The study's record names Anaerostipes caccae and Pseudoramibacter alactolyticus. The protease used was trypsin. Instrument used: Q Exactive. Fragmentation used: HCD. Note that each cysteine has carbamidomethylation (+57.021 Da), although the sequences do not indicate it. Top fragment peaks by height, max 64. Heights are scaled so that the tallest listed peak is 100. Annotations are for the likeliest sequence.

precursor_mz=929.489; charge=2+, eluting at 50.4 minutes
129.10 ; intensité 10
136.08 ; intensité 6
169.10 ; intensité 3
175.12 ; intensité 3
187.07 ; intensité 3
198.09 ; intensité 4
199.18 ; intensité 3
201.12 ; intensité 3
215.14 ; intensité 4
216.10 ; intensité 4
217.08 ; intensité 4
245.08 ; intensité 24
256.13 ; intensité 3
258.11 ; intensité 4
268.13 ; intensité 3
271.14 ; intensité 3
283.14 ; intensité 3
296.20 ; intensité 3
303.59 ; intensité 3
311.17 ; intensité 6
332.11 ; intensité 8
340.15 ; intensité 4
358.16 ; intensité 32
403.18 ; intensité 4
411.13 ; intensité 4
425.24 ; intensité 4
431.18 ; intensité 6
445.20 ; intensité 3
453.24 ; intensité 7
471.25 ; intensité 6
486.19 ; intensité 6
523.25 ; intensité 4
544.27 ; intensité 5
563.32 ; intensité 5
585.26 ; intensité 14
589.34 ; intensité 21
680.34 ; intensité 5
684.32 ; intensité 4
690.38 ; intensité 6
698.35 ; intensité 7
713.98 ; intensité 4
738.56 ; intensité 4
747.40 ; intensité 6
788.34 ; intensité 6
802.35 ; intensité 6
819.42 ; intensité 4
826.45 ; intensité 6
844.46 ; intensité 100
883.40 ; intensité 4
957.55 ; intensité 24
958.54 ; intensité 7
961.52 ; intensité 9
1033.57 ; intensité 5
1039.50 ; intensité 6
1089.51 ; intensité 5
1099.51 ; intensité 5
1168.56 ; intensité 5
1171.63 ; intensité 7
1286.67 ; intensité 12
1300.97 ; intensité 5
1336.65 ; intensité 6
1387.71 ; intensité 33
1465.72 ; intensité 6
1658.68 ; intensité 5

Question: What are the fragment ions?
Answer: 844.46 = y8 | 1387.71 = y13 | 358.16 = b3 | 245.08 = b2 | 957.55 = y9 | 589.34 = y5 | 1286.67 = y12 | 129.10 = y1-H2O | 332.11 = int. TDD | 453.24 = b4-H2O | 1171.63 = y11 | 471.25 = b4 | 431.18 = int. TDDV | 826.45 = y8-H2O | 747.40 = y7 | 690.38 = y6 | 802.35 = b7 | 1168.56 = b11 | 883.40 = b8-H2O | 217.08 = a2 | 215.14 = int. IT | 340.15 = b3-H2O | 425.24 = int. DVLP | 256.13 = int. PGT

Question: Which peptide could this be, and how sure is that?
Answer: EDLITDDVLPGTPTMLK 0.90

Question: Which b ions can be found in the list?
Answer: b2, b3, b4, b7 and b11.

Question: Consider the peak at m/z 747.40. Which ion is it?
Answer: The signal at m/z 747.40 corresponds to y7, namely the last 7 residues (GTPTMLK), charge 1+.

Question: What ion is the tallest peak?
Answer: For m/z 844.46, the assignment is y8: the last 8 residues (PGTPTMLK), charge 1+.

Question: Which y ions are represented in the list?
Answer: y5, y6, y7, y8, y9, y11, y12 and y13.